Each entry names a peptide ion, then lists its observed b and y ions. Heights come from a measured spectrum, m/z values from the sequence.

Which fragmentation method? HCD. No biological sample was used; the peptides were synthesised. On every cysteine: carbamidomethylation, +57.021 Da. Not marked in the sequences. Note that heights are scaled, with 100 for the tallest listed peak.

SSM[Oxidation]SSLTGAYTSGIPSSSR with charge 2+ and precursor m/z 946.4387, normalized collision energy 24
(175.12 4) y1
(262.15 2) y2
(322.11 3) b3
(349.18 3) y3
(409.14 4) b4
(436.22 2) y4
(446.23 26) y9²⁺
(496.17 2) b5
(533.27 100) y5
(609.25 5) b6
(646.35 3) y6
(703.37 13) y7
(710.30 6) b7
(790.41 13) y8
(838.36 7) b9
(859.41 2) y17²⁺
(891.45 17) y9
(1001.42 4) b10
(1054.52 19) y10
(1102.47 3) b11
(1125.55 7) y11
(1182.57 26) y12
(1283.62 21) y13
(1359.61 11) b14
(1396.71 8) y14
(1483.74 4) y15

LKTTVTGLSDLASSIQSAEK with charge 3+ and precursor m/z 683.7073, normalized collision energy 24
(147.11 7) y1
(242.19 1) b2
(276.16 5) y2
(343.23 1) b3
(347.19 4) y3
(381.70 1) y7²⁺
(407.76 8) b8²⁺
(425.22 5) y8²⁺
(434.22 18) y4
(444.28 1) b4
(451.27 6) b9²⁺
(460.74 4) y9²⁺
(508.78 42) b10²⁺
(517.28 3) y10²⁺
(543.35 5) b5
(562.28 22) y5
(565.33 24) b11²⁺
(600.85 13) b12²⁺
(618.31 1) y12²⁺
(675.37 24) y6
(687.88 2) b14²⁺
(701.42 7) b7
(753.89 1) y15²⁺
(762.40 38) y7
(803.42 3) y16²⁺
(808.45 2) b16²⁺
(814.50 12) b8
(849.43 100) y8
(901.54 4) b9
(904.47 2) y18²⁺
(920.47 68) y9
(1016.56 45) b10
(1033.55 7) y10
(1129.65 6) b11
(1148.58 4) y11
(1200.68 3) b12
(1235.61 4) y12

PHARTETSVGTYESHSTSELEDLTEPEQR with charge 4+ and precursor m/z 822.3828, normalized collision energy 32
(175.12 34) y1
(235.12 15) b2
(265.14 7) b7³⁺
(265.14 7) y4²⁺
(303.18 30) y2
(397.20 6) b7²⁺
(432.22 9) y3
(440.72 7) b8²⁺
(490.25 9) b9²⁺
(518.76 13) b10²⁺
(529.27 100) y4
(569.29 9) b11²⁺
(615.30 6) y10²⁺
(658.32 29) y5
(759.36 61) y6
(793.40 7) b7
(872.45 10) y7
(880.43 13) b8
(979.50 13) b9
(987.47 26) y8
(1029.46 20) b19²⁺
(1116.52 10) y9
(1150.52 14) b21²⁺
(1208.04 23) b22²⁺

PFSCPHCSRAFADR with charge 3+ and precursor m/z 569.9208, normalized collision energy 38
(175.12 100) y1
(181.10 3) y3²⁺
(245.13 24) b2
(332.16 10) b3
(361.18 4) y3
(491.73 11) y8²⁺
(508.25 5) y4
(560.26 10) y9²⁺
(579.29 9) y5
(608.79 84) y10²⁺
(688.80 25) y11²⁺
(732.32 92) y12²⁺
(805.85 65) y13²⁺

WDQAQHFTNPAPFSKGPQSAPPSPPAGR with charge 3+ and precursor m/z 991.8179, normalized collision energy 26
(175.12 6) y1
(341.19 5) y7²⁺
(400.23 10) y4
(497.28 3) y5
(532.78 7) y11²⁺
(584.32 8) y6
(613.27 18) b10²⁺
(681.37 100) y7
(697.32 23) b12²⁺
(790.91 87) y16²⁺
(839.44 15) y17²⁺
(874.96 46) y18²⁺
(955.45 33) b17²⁺
(1064.55 40) y11
(1147.04 29) b21²⁺
(1225.54 28) b10
(1287.61 5) b24²⁺
(1336.67 7) y26²⁺
(1393.63 38) b12
(1580.82 22) y16

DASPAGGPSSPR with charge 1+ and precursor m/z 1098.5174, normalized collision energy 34
(175.12 5) y1
(272.17 16) y2
(359.20 6) y3
(499.21 2) b6
(543.29 5) y5
(556.24 5) b7
(600.31 4) y6
(657.33 5) y7
(825.42 10) y9
(827.35 6) b10
(912.45 5) y10
(983.49 100) y11